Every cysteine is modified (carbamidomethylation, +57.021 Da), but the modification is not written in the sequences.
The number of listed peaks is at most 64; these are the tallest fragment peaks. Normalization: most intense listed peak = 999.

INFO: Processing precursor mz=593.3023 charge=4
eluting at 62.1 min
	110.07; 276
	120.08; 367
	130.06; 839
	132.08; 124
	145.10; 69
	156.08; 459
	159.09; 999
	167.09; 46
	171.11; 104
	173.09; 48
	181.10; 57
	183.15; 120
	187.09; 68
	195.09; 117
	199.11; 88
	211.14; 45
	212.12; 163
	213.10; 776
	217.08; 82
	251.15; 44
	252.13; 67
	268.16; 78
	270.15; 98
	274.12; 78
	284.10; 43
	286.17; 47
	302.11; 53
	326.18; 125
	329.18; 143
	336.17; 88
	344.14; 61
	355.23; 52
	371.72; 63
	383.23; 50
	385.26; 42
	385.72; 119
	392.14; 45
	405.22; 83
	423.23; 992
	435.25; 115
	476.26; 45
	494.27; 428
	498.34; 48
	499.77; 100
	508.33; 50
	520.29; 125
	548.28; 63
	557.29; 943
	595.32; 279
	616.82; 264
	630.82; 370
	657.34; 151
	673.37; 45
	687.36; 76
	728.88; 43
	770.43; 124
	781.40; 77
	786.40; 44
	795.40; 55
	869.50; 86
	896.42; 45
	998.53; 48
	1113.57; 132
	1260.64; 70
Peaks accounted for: y1 +H 156.08, y2 +G 213.10, y3 +I 326.18, y4 +P 423.23, y4²⁺ 212.12, y5 +A 494.27, y6 +T 595.32, y7 +W 781.40, y8 +D 896.42, b2 +PT 199.11, b3 +A 270.15, b4 +I 383.23, b5 +H 520.29, b6 +H 657.34, b6²⁺ 329.18, b7 +I 770.43, b7²⁺ 385.72, b8 +V 869.50, b8²⁺ 435.25, b9 +E 998.53, b9²⁺ 499.77, b10 +D 1113.57, b10²⁺ 557.29, b11 +F 1260.64, b11²⁺ 630.82, b12²⁺ +L 687.36, b14²⁺ +TD 795.40, y2-H2O 195.09, y4-H2O 405.22, b2-H2O 181.10, b3-H2O 252.13, b10-H2O²⁺ 548.28, b13-H2O²⁺ 728.88, b14-H2O²⁺ 786.40, a2 171.11, a4 355.23, int. TA-CO 145.10, int. TA 173.09, int. PI-CO 183.15, int. PI 211.14, int. TD 217.08, int. IH 251.15, int. PIG 268.16, int. DW-CO 274.12, int. TAI 286.17, int. DW 302.11, int. VED 344.14, int. EDF 392.14, imm. H 110.07, imm. F 120.08, imm. W 159.09
Suggested sequence: PTAIHHIVEDFLTDWTAPIGH (confidence 99%)
Molecular formula: C110H160N28O31; Theoretical neutral mass: 2369.1804 Da; Precursor mass error: -0.1 ppm; Protein match: FAD-dependent oxidoreductase domain-containing protein 2 (FOXRED2, Q8IWF2); Location: 557-577; Organism: Homo sapiens; Precursor neutral mass: 2369.180 Da; Order taken from the database: P1-T2

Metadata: The analysed material came from Homo sapiens. Ions fragmented via HCD.